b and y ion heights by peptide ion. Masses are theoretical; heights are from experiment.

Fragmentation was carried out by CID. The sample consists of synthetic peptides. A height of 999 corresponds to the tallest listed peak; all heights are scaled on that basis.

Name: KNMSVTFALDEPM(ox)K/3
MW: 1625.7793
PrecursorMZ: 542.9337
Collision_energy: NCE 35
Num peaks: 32
231.112 10 b4^2+
243.145 10 b2
294.148 20 y2
318.139 20 y5^2+
331.171 30 b6^2+
374.681 230 y6^2+
391.201 220 y3
404.705 90 b7^2+
410.199 140 y7^2+
440.223 769 b8^2+
461.218 30 b4
483.734 240 y8^2+
496.765 649 b9^2+
520.244 320 y4
534.258 240 y9^2+
554.279 130 b10^2+
560.286 130 b5
583.792 30 y10^2+
618.800 250 b11^2+
627.308 20 y11^2+
635.271 999 y5
661.334 180 b6
667.326 40 b12^2+
692.828 60 y12^2+
740.844 270 b13^2+
748.355 709 y6
749.849 280 y13^2+
808.402 200 b7
819.392 170 y7
879.439 310 b8
966.460 30 y8
992.523 10 b9

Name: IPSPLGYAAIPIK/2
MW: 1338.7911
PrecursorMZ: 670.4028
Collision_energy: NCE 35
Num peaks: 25
211.144 50 b2
260.197 10 y2
298.176 120 b3
357.250 509 y3
395.229 40 b4
470.334 90 y4
473.292 20 y9^2+
508.313 40 b5
521.818 460 y10^2+
541.371 60 y5
565.334 250 b6
612.408 170 y6
613.861 999 y12^2+
728.398 50 b7
775.471 110 y7
799.435 60 b8
832.493 400 y8
870.472 210 b9
945.577 60 y9
983.556 430 b10
1042.630 599 y10
1080.609 20 b11
1129.662 360 y11
1193.693 50 b12
1226.714 50 y12

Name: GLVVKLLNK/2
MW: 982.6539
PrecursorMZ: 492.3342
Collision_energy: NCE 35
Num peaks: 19
147.113 70 y1
171.113 190 b2
244.166 30 y4^2+
261.156 200 y2
270.181 320 b3
308.213 20 y5^2+
357.747 80 y6^2+
369.250 100 b4
374.240 90 y3
407.281 999 y7^2+
463.823 260 y8^2+
487.324 120 y4
497.345 10 b5
610.429 150 b6
615.419 410 y5
714.487 609 y6
723.513 450 b7
813.556 270 y7
837.556 150 b8

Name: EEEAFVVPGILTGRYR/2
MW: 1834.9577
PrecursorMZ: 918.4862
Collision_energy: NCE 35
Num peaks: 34
338.182 40 y2
388.135 60 b3
459.172 110 b4
468.275 20 y8^2+
494.283 30 y3
516.801 270 y9^2+
551.305 50 y4
566.335 180 y10^2+
606.241 70 b5
615.870 120 y11^2+
652.353 60 y5
689.404 150 y12^2+
705.309 180 b6
724.922 969 y13^2+
749.899 60 b14^2+
765.437 100 y6
789.444 979 y14^2+
804.377 130 b7
831.430 80 b15^2+
853.965 999 y15^2+
878.521 270 y7
901.430 659 b8
935.542 30 y8
958.452 20 b9
1032.595 739 y9
1071.536 40 b10
1131.663 150 y10
1184.620 10 b11
1230.732 50 y11
1377.800 30 y12
1448.837 10 y13
1498.790 20 b14
1577.880 20 y14
1661.853 50 b15

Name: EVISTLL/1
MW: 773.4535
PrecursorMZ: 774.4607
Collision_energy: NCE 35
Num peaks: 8
245.186 20 y2
342.202 40 b3
429.234 30 b4
433.266 90 y4
530.282 250 b5
546.350 90 y5
643.366 999 b6
645.418 20 y6

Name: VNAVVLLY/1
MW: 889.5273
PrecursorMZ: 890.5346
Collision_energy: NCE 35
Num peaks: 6
285.156 30 b3
384.224 80 b4
483.293 90 b5
507.318 30 y4
596.377 370 b6
709.461 999 b7

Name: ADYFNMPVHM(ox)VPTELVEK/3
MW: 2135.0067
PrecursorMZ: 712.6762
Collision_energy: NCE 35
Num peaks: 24
350.135 90 b3
359.703 20 y6^2+
408.229 50 y7^2+
457.763 10 y8^2+
497.203 60 b4
599.810 70 y10^2+
611.246 80 b5
617.350 10 y5
649.345 60 y11^2+
661.289 240 b11^2+
697.871 999 y12^2+
718.398 20 y6
742.286 130 b6
763.391 340 y13^2+
815.451 390 y7
820.413 769 y14^2+
893.947 589 y15^2+
914.519 10 y8
938.408 10 b8
975.479 420 y16^2+
995.458 20 b17^2+
1032.992 30 y17^2+
1061.555 20 y9
1321.570 20 b11

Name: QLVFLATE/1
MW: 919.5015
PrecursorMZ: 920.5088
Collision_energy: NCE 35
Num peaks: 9
341.218 20 b3
433.229 40 y4
488.287 120 b4
580.298 180 y5
601.371 559 b5
672.408 999 b6
679.366 70 y6
773.456 619 b7
792.450 40 y7

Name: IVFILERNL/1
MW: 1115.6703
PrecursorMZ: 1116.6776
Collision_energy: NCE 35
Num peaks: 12
360.228 80 b3
402.246 100 y3
473.312 100 b4
531.289 20 y4
586.396 40 b5
644.373 20 y5
715.439 50 b6
757.457 50 y6
871.540 320 b7
904.525 40 y7
985.583 200 b8
1003.594 999 y8

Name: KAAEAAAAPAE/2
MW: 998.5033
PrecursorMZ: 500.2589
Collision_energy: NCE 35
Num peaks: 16
148.060 20 y1
219.098 30 y2
316.150 679 y3
387.187 180 y4
391.214 60 b9^2+
400.219 20 b4
426.732 70 b10^2+
458.225 50 y5
471.256 60 b5
529.262 40 y6
542.293 80 b6
600.299 20 y7
613.330 230 b7
684.367 999 b8
781.420 20 b9
852.457 180 b10

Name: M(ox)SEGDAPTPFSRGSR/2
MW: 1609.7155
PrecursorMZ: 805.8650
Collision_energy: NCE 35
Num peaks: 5
536.166 42 b5
538.286 999 y10^2+
624.310 125 y12^2+
732.347 21 y14^2+
1075.564 62 y10